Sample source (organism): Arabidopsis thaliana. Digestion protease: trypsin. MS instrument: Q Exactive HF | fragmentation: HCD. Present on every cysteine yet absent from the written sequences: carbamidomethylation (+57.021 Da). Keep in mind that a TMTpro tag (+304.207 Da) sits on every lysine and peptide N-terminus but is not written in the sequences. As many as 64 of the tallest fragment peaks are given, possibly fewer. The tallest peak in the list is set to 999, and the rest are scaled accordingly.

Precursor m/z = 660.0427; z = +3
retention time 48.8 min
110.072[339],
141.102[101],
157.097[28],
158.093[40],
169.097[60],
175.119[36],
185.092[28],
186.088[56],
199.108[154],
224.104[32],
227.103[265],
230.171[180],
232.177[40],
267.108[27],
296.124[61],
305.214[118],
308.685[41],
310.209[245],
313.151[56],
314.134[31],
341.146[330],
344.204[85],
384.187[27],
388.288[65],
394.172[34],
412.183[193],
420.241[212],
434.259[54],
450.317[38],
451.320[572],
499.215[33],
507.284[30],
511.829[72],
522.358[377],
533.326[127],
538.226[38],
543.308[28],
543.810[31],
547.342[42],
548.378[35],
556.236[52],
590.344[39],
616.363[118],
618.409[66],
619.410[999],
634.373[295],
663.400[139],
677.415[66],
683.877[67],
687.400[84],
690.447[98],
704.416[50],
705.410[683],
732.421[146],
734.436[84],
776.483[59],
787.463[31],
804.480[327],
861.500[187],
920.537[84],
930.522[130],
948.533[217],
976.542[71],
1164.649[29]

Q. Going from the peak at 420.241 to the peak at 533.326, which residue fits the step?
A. The interval measures 113.085 and matches leucine or isoleucine (L/I), residue mass 113.084.

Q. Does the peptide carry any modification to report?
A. No, there is none to report.

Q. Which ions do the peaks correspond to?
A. 451.320 y1 +K, 522.358 y2 +A, 619.410 y3 +P, 310.209 y3^2+, 690.447 y4 +A, 420.241 b1 +D, 533.326 b2 +L, 634.373 b3 +T, 705.410 b4 +A, 804.480 b5 +V, 861.500 b6 +G, 948.533 b7 +S, 787.463 y5-NH3, 507.284 y7-NH3^2+, 616.363 b3-H2O, 687.400 b4-H2O, 930.522 b7-H2O, 677.415 a4, 776.483 a5, 920.537 a7, 141.102 int. AP-CO, 157.097 int. VG, 158.093 int. NA-CO, 169.097 int. AP, 185.092 int. SP, 186.088 int. NA, 199.108 int. PE-CO, 227.103 int. PE, 296.124 int. SPE-H2O, 314.134 int. SPE, 341.146 int. PEN, 412.183 int. PENA, 305.214 intact tag

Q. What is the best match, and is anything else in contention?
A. DLTAVGSPENAPAK
Confidence: near certain

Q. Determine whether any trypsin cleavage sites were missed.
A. None present.

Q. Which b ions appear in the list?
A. b1, b2, b3, b4, b5, b6 and b7.

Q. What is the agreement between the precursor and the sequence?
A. The calculated value is m/z 660.0415, and the resulting error is +1.8 ppm.

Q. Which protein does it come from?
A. Pyrophosphate--fructose 6-phosphate 1-phosphotransferase subunit beta 1 (PFP-BETA1, Q8W4M5), residues 10 to 23; number of other genes with the same peptide: 1.